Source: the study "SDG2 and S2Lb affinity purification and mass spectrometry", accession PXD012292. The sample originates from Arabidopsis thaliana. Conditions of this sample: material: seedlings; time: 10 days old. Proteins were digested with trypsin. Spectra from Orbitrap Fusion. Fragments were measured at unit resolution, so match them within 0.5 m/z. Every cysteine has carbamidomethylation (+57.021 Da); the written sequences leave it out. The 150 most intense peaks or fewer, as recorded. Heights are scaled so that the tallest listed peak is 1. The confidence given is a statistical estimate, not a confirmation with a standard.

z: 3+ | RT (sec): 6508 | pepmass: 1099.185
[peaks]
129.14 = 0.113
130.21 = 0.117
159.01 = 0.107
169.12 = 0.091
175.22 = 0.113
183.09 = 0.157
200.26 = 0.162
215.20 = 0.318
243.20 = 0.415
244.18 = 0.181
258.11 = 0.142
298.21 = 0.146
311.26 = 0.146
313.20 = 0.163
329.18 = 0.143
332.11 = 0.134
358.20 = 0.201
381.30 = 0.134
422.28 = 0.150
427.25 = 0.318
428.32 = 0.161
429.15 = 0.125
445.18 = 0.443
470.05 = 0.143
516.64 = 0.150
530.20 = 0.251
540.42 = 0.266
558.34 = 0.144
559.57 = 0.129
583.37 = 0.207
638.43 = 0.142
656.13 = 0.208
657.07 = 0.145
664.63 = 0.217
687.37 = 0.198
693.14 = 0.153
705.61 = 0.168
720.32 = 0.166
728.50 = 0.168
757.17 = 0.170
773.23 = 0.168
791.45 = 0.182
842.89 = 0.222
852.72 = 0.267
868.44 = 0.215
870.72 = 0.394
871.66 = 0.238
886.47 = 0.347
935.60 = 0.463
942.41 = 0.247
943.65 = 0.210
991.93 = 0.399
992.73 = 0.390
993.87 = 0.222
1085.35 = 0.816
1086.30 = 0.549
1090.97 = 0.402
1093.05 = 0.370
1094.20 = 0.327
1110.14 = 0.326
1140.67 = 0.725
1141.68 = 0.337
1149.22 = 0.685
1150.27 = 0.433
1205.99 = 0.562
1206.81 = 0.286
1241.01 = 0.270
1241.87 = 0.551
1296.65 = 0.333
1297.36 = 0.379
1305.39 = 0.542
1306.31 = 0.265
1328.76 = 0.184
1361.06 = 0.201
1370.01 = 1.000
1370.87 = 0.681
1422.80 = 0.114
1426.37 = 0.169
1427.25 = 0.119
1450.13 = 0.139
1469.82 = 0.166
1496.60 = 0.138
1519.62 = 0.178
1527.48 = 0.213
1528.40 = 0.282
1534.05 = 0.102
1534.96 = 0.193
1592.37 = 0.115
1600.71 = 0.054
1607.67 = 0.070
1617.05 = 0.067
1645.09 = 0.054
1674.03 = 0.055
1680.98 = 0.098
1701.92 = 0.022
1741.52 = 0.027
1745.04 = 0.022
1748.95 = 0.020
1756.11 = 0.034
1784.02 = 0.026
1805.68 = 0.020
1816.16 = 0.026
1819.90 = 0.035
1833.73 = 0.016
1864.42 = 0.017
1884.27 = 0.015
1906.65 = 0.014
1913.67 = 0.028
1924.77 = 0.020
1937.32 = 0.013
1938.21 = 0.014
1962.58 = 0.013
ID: IEDSIEQAIQWLEGNQLAEADEFEDKM(ox)K (prob. 99%)
Modifications: oxidation on M27; Monoisotopic mass: 3294.5238 Da; Share of listed intensity explained: 39%; Bond coverage: 14 of 27; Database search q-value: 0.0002
Fragment annotation: y3 = 422.28, y7 = 942.41, y11 = 1328.76, y16++ = 935.60, y17++ = 991.93, y18++ = 1085.35, y19++ = 1149.22, y20++ = 1205.99, y21++ = 1241.01, y22++ = 1305.39, y23++ = 1370.01, y24++ = 1426.37, y25++ = 1469.82, y26++ = 1527.48, b2 = 243.20, b3 = 358.20, b4 = 445.18, b5 = 558.34, b6 = 687.37, b8 = 886.47, y1-H2O = 129.14, y1-NH3 = 130.21, b4-H2O = 427.25, b5-H2O = 540.42, b8-H2O = 868.44, a2 = 215.20, y22+++ or y15++ = 870.72, Imm-W = 159.01